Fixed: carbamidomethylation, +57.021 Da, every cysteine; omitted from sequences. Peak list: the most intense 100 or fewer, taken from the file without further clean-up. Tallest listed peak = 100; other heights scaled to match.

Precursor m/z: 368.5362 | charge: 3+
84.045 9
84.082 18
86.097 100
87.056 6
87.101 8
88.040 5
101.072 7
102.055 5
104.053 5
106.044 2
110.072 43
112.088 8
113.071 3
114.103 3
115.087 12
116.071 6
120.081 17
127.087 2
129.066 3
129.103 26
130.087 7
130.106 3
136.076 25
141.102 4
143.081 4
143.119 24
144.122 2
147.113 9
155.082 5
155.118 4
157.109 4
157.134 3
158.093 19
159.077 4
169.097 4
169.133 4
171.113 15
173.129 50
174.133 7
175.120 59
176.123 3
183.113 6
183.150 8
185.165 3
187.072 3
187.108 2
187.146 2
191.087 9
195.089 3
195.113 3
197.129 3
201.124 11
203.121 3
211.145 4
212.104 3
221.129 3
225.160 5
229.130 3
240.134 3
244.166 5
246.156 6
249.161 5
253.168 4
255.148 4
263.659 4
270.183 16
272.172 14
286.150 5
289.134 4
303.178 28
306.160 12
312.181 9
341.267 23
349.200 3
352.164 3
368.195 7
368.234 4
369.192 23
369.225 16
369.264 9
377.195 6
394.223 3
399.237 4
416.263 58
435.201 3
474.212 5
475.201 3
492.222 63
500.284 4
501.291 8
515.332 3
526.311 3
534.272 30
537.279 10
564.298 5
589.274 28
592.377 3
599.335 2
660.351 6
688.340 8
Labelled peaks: 175.120 [y1+], 246.156 [y2+], 303.178 [y3+], 416.263 [y4+], 515.332 [y5+], 377.195 [b3+], 492.222 [b4+], 589.274 [b5+], 688.340 [b6+], 157.109 [y1-H2O+], 158.093 [y1-NH3+], 229.130 [y2-NH3+], 286.150 [y3-NH3+], 399.237 [y4-NH3+], 474.212 [b4-H2O+], 349.200 [a3+], 660.351 [a6+], 101.072 [internal GA-CO], 129.066 [internal GA], 143.119 [internal LG-CO], 169.133 [internal PV-CO], 171.113 [internal LG], 197.129 [internal PV], 270.183 [internal VLG], 86.097 [L/I immonium], 88.040 [D immonium], 112.088 [R-NH3 immonium], 136.076 [Y immonium], 87.101 [L/I immonium isotope], 144.122 [internal LG-CO isotope], 176.123 [y1+ isotope]
Possible identities:
1. RGYDPVLGAR | secure, 99%
Formula: C48H78N16O14
Intensity explained: 49%
Cleavages seen: 7 of 9
Protein: ATP-dependent Clp protease ATP-binding subunit ClpC1 (clpC4, A0ABY3Z1N9)
Neutral mass: 1102.587 Da

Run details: Organism of origin: Streptomyces rimosus subsp. rimosus. The sample: material: cells. Proteins were digested with trypsin. Run on Q Exactive HF. Processing: isotope clusters collapsed and converted to charge 1; other peaks left as measured.